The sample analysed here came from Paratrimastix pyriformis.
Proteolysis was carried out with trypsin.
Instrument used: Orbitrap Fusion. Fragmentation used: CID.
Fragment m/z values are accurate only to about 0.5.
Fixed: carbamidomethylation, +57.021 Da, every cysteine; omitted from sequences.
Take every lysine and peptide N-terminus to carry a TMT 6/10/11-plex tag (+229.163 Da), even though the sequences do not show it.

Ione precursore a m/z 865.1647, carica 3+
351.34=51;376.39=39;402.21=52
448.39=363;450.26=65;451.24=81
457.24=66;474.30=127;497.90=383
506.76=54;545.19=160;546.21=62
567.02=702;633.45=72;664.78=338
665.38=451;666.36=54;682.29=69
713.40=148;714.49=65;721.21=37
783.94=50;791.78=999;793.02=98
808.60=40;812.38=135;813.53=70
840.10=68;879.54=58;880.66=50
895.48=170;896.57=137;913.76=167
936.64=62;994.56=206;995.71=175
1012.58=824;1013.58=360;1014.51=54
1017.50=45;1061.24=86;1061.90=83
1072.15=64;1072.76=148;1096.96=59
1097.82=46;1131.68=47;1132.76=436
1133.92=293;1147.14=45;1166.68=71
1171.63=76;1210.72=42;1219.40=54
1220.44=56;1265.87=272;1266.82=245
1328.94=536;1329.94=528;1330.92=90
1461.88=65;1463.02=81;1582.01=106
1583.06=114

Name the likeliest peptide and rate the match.
EDAPAVTVPGVPVPVGAKPTPH
Match confidence: 0.99

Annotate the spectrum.
451.24 y4
808.60 y5
879.54 y6
936.64 y7
1132.76 y9
567.02 y9++
1328.94 y11
665.38 y11++
1582.01 y14
791.78 y14++
474.30 b2
545.19 b3
713.40 b5
812.38 b6
913.76 b7
1012.58 b8
1166.68 b10
1265.87 b11
633.45 b11++
1461.88 b13
1072.15 b18++
895.48 b7-H2O
994.56 b8-H2O
1210.72 b21-H2O++
546.21 b3 iso1
813.53 b6 iso1
1013.58 b8 iso1
1133.92 y9 iso1
1266.82 b11 iso1
1329.94 y11 iso1
1583.06 y14 iso1